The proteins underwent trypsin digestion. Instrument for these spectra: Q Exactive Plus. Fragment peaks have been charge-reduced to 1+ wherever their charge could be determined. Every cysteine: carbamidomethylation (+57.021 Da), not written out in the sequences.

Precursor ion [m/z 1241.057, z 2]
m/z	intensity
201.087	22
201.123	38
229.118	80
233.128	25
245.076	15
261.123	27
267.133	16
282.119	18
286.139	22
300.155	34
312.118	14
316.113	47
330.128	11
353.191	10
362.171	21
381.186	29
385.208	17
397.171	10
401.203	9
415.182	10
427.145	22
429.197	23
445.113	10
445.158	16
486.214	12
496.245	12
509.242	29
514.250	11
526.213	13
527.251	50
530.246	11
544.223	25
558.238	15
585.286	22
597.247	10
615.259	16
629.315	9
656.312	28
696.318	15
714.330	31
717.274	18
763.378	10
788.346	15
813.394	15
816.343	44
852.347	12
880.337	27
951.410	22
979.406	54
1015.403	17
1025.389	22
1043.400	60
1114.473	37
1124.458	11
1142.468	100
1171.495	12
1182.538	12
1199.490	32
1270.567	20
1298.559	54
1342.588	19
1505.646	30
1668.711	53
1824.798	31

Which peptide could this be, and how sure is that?
VEAEDLGVYYCFQGSHVPYTF (secure, 99%)

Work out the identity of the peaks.
201.123 a2, 229.118 b2, 267.133 y2, 282.119 internal-GSH, 286.139 internal-DLG, 300.155 b3, 312.118 internal-EAE-H2O, 316.113 internal-AED, 330.128 internal-EAE, 362.171 internal-PYT, 381.186 internal-GSHV, 385.208 internal-DLGV, 401.203 a4, 415.182 internal-EDLG, 429.197 b4, 445.158 internal-EAED, 509.242 y4-H2O, 526.213 b5-H2O, 527.251 y4, 544.223 b5, 696.318 b7-H2O, 714.330 b7, 763.378 y6, 813.394 b8, 1342.588 y11, 1505.646 y12, 1668.711 y13, 1824.798 y15

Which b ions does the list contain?
b2, b3, b4, b5, b7 and b8.

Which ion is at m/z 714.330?
It is b7 at m/z 714.330: the first 7 residues (VEAEDLG), charge 1+.

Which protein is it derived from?
Anti-HIV fusion peptide monocolonal anitbody light chain vFP7.03 (A0A2S0DFH2), residues 83 to 103 (shared; other genes: 5).

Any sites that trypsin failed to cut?
Missed cleavages: none.